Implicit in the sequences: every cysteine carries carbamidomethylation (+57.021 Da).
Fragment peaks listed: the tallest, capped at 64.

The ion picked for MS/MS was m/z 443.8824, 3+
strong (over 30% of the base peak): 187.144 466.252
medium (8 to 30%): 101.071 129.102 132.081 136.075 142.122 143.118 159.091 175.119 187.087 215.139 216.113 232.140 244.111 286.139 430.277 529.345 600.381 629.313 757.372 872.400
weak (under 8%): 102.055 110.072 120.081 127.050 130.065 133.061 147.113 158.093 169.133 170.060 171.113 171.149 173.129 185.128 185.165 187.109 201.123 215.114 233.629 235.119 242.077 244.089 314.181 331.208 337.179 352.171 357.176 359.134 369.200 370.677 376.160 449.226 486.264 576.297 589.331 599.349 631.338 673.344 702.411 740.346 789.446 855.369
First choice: TIGWDQYPHGR (prob. 0.99)
PTMs: none
Chemical formula: C60H84N18O17
Theoretical neutral mass: 1328.6262 Da
Precursor mass error: -0.6 ppm
Backbone bonds with an ion: 8 of 10
Precursor neutral mass: 1328.625 Da
Residues the ladder does not order: T1-I2, G3-W4
Interpreted peaks: 101.071 is Imm-Q, 110.072 is Imm-H, 136.075 is Imm-Y, 143.118 is internal-IG-28, 158.093 is y1-17, 159.091 is Imm-W, 171.113 is internal-IG, 175.119 is y1, 187.144 is a2, 215.114 is y2-17, 215.139 is b2, 232.140 is y2, 233.629 is y4(2+), 235.119 is internal-PH, 352.171 is y3-17, 359.134 is internal-GWD, 369.200 is y3, 370.677 is y6-17(2+), 449.226 is y4-17, 466.252 is y4, 629.313 is y5, 740.346 is y6-17, 757.372 is y6, 855.369 is y7-17, 872.400 is y7
Another precursor seems to contribute: GDLAVVVGR, 2+, precursor 443.26. Ions: 286.139 is b3, 331.208 is y3, 357.176 is b4, 430.277 is y4, 529.345 is y5, 600.381 is y6

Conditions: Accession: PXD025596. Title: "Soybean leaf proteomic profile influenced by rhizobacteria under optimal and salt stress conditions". Sampled organism(s): Glycine max. Recorded for this sample: material: leaf; setting: growth chamber, vermiculite; time: 28 days after planting. The protease used was trypsin. MS instrument: Q Exactive HF.